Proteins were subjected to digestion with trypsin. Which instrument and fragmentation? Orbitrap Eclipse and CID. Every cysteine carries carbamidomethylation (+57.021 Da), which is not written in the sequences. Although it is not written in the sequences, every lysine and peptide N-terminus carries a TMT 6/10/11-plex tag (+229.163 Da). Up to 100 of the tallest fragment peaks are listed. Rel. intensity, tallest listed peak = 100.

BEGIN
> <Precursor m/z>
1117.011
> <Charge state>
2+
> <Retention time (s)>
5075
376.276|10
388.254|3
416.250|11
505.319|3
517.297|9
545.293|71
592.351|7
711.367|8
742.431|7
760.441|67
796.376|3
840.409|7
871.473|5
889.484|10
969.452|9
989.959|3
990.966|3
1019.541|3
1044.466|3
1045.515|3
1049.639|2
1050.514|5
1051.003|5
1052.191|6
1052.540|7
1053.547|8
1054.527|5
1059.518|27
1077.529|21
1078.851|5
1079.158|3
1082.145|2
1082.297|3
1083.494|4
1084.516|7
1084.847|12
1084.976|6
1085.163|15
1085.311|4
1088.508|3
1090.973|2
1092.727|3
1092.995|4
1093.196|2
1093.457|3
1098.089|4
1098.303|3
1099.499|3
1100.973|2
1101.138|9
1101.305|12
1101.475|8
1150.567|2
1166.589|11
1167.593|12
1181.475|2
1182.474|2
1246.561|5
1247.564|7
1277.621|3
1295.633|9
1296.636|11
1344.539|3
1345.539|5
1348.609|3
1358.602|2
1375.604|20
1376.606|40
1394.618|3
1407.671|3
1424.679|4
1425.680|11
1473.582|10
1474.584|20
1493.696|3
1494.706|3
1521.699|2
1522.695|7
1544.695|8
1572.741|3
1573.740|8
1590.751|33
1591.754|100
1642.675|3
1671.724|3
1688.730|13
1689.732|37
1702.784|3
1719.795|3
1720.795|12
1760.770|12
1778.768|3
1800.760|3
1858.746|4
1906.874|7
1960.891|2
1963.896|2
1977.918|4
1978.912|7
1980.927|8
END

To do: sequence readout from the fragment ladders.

Precursor m/z 1117.011, charge 2+, neutral mass 2232.007 Da.

Reading from the C-terminal end, the y series starts at water plus a proton (19.018):
y1 376.276: +357.258 = K(+229.16)
y2 505.319: +129.043 = E
y3 592.351: +87.032 = S
y5 760.441: +168.090 = a gap (could be A + P, in either order)
y6 889.484: +129.043 = E
y7 1052.540: +163.056 = Y
y8 1166.589: +114.049 = N
y9 1295.633: +129.044 = E
y10 1424.679: +129.046 = E
y? 1688.730: +264.051 = a gap that this step does not resolve
What remains between the final y ion and the whole peptide (MH+)? 544.28 = a gap (could be E + W, after taking off the terminal +229.16, in either order)

For the b series, read from the N-terminus and start from a proton (1.007):
b1 416.250: +415.243 = W with the terminal +229.16
b2 545.293: +129.043 = E
b? 1181.475: +636.182 = a gap that this step does not resolve
b? 1344.539: +163.064 = Y
b? 1473.582: +129.043 = E

These steps get as far as WE{264.051}EENYE{168.090}SEK, leaving the gaps open.

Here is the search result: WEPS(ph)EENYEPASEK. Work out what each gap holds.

PS(ph) accounts for the 264.051 gap (calc. 264.051).
PA accounts for the 168.090 gap (calc. 168.090).
Its calculated mass is 2232.003 Da, and the precursor gives 2232.007.

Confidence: near certain
Assignments:
376.276 → y1
388.254 → a1
416.250 → b1
505.319 → y2
517.297 → a2
545.293 → b2
592.351 → y3
711.367 → b4-H3PO4
742.431 → y5-H2O
760.441 → y5
840.409 → b5-H3PO4
871.473 → y6-H2O
889.484 → y6
969.452 → b6-H3PO4
1052.540 → y7
1053.547 → y7 iso1
1083.494 → b7-H3PO4
1166.589 → y8
1167.593 → y8 iso1
1181.475 → b7
1182.474 → b7 iso1
1246.561 → b8-H3PO4
1247.564 → b8-H3PO4 iso1
1277.621 → y9-H2O
1295.633 → y9
1296.636 → y9 iso1
1344.539 → b8
1345.539 → b8 iso1
1375.604 → b9-H3PO4
1424.679 → y10
1473.582 → b9
1493.696 → y11-H3PO4
1494.706 → y11-H3PO4 iso1
1590.751 → y12-H3PO4
1688.730 → y12
1719.795 → y13-H3PO4